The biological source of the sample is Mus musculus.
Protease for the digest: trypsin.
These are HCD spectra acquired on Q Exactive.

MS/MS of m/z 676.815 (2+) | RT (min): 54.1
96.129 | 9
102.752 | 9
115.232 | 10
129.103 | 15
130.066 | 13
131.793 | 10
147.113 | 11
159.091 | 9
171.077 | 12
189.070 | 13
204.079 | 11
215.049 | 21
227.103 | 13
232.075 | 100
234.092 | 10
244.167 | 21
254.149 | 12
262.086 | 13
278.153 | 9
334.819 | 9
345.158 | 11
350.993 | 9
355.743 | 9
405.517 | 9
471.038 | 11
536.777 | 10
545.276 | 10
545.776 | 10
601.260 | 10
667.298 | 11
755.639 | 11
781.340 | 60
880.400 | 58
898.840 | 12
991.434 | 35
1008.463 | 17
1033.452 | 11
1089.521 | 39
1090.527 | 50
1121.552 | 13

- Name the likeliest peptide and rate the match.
  1) AC(cam)LQVGTSEEMK: confident, 99%

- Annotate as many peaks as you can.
  b2 232.075; y7 781.340; y8 880.400; y9-NH3 991.434; y9 1008.463; y1-H2O 129.103; y10 1121.552; a2 204.079; y1 147.113; b3 345.158; y2 278.153